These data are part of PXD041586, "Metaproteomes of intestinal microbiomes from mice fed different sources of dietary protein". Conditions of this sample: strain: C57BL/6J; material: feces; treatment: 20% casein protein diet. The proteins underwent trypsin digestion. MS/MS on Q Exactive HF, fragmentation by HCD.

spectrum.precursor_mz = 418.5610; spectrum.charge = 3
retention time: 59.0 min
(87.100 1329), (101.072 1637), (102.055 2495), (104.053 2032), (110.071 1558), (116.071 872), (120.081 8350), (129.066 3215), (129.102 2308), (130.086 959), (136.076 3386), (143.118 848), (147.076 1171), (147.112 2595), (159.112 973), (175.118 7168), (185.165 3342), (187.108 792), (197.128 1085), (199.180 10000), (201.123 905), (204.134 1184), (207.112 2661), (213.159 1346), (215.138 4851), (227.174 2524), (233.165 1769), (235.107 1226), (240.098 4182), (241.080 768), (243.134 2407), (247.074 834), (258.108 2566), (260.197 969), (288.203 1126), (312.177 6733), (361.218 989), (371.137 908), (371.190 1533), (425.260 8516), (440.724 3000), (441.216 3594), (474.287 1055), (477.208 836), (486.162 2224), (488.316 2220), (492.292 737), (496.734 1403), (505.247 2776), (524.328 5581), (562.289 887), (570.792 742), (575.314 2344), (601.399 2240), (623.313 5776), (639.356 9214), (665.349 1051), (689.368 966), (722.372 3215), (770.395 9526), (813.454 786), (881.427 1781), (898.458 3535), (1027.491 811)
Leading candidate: ILEQMDVIHR, firm, 99%
PTMs: none; Chemical formula: C54H92N16O16S; Calculated monoisotopic mass: 1252.6598 Da; Precursor error: +1.1 ppm; Backbone bonds with an ion: 9 of 9; Protein match: Dipeptidase 1 (Dpep1, P31428); Position in protein: 98-107; Measured neutral mass: 1252.661 Da; Stretches of unproven order: none
Peak annotations: 101.072 Imm-Q; 102.055 Imm-E; 104.053 Imm-M; 110.071 Imm-H; 175.118 y1; 185.165 internal VI-CO; 199.180 a2; 213.159 internal VI; 215.138 internal LE-CO; 227.174 b2; 240.098 internal EQ-H2O; 243.134 internal LE; 247.074 internal MD; 258.108 internal EQ; 312.177 y2; 371.190 internal LEQ; 425.260 y3; 440.724 y7-H2O²⁺; 441.216 y7-NH3²⁺; 505.247 y8-H2O²⁺; 524.328 y4; 570.792 y9²⁺; 639.356 y5; 770.395 y6; 881.427 y7-NH3; 898.458 y7; 1027.491 y8